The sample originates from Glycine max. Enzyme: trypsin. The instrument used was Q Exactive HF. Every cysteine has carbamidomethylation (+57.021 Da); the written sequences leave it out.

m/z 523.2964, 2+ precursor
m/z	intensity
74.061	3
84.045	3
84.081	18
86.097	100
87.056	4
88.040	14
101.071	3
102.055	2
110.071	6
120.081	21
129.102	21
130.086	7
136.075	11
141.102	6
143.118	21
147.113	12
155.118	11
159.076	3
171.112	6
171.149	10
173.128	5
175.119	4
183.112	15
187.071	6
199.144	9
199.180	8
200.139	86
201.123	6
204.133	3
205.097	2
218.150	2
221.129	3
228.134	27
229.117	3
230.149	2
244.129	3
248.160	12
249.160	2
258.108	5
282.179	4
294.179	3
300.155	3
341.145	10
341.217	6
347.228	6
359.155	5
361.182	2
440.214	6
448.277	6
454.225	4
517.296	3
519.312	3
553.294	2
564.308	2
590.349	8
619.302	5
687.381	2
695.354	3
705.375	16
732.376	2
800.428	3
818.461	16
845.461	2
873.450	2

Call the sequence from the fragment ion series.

The precursor ion (m/z 523.2964, charge 2+) has a neutral mass of 1044.578 Da.

Reading the y ions from the C-terminus, with water plus a proton (19.018) as the start:
y1 147.113: +128.095 = K
y2 248.160: +101.047 = T
y3 347.228: +99.068 = V
y4 448.277: +101.049 = T
y5 519.312: +71.035 = A
y6 590.349: +71.037 = A
y7 705.375: +115.026 = D
y8 818.461: +113.086 = L/I
From the final y ion to the full peptide (MH+): 227.12 = a gap that could be A + R, or L/I + N, or Q + V

b ladder from the N-terminus, baseline proton = 1.007:
b2 228.134: +227.127 = a gap that could be A + R, or L/I + N, or Q + V
b3 341.217: +113.083 = L/I

Together the steps give [227.127]LDAATVTK, with each open stretch written as its mass. Read L as L or I.

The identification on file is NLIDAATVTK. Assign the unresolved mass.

227.127 Da is NL, whose residues add up to 227.127.
Its calculated mass is 1044.582 Da, and the precursor gives 1044.578.

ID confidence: high
Assigned peaks: 147.113 y1 +K, 248.160 y2 +T, 347.228 y3 +V, 448.277 y4 +T, 519.312 y5 +A, 590.349 y6 +A, 705.375 y7 +D, 818.461 y8 +I, 228.134 b2 +NL, 341.217 b3 +I, 129.102 y1-H2O, 130.086 y1-NH3, 230.149 y2-H2O, 87.056 a1, 200.139 a2, 159.076 internal-DA-CO, 173.128 internal-TV-CO, 183.112 internal-TV-H2O, 187.071 internal-DA, 201.123 internal-TV, 229.117 internal-ID, 244.129 internal-AAT, 258.108 internal-DAA, 300.155 internal-IDA, 359.155 internal-DAAT, 74.061 imm(T), 84.081 imm(K-NH3), 86.097 imm(L/I), 88.040 imm(D)